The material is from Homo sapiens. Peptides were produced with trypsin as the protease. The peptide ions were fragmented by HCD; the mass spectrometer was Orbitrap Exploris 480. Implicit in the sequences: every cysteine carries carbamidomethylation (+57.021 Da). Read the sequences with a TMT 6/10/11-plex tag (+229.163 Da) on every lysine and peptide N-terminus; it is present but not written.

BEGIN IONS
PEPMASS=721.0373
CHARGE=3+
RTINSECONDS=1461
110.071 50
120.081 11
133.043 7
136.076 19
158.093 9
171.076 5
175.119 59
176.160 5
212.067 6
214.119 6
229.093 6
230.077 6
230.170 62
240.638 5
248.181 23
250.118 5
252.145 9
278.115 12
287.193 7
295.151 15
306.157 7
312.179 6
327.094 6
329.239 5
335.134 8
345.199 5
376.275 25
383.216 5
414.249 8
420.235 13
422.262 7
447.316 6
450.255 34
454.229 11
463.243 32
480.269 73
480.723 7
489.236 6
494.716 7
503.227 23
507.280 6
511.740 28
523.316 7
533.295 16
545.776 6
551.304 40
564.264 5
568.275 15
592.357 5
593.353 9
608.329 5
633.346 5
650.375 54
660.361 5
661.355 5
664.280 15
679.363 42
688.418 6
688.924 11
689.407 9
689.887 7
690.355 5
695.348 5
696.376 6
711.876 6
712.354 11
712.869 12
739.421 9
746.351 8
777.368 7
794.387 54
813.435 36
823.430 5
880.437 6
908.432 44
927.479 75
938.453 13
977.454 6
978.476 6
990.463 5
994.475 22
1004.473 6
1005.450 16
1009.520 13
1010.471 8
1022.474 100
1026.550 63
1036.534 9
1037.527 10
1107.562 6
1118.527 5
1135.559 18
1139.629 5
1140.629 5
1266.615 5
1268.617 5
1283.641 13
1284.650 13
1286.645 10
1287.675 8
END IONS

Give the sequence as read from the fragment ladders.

The precursor is at m/z 721.0373, its charge is 3+, and its neutral mass is 2160.090 Da.

Start at 19.018 (water plus a proton) and follow the y series from the C-terminus:
y1 175.119: +156.101 = R
y2 312.179: +137.060 = H
y3 383.216: +71.037 = A
y4 480.269: +97.053 = P
y5 593.353: +113.084 = L/I
y6 650.375: +57.022 = G
y7 813.435: +163.060 = Y
y8 927.479: +114.044 = N
y9 1026.550: +99.071 = V
y10 1139.629: +113.079 = L/I
From: last y ion; to: whole peptide (MH+); difference: 1021.47 = an open gap

b series read N-terminus first; origin at a proton (1.007):
b1 287.193: +286.186 = G with the terminal +229.16
b2 450.255: +163.062 = Y
b3 551.304: +101.049 = T
b4 679.363: +128.059 = Q
b5 794.387: +115.024 = D
b6 908.432: +114.045 = N
b7 1022.474: +114.042 = N
b8 1135.559: +113.085 = L/I

Record: peptide GYTQDNNIVNYGIPAHR, matched; mass 2160.092 Da, calculated. Telling L from I takes more than these masses.

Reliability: 99%
Ion assignments:
  110.07 imm. H
  136.08 imm. Y
  158.09 y1-17
  175.12 y1
  214.12 int. VN
  229.09 int. NN
  230.08 int. DN
  230.17 whole tag
  240.64 y4(2+)
  250.12 int. NY-28
  278.12 int. NY
  287.19 b1
  295.15 y2-17
  306.16 int. PAH
  312.18 y2
  335.13 int. NYG
  383.22 y3
  422.26 a2
  450.26 b2
  463.24 y4-17
  480.27 y4
  533.30 b3-18
  551.30 b3
  593.35 y5
  633.35 y6-17
  650.38 y6
  661.36 b4-18
  679.36 b4
  777.37 b5-17
  794.39 b5
  813.44 y7
  880.44 a6
  908.43 b6
  927.48 y8
  994.48 a7
  1004.47 b7-18
  1005.45 b7-17
  1009.52 y9-17
  1022.47 b7
  1026.55 y9
  1107.56 a8
  1118.53 b8-17
  1135.56 b8
  1139.63 y10
  1140.63 y10 iso1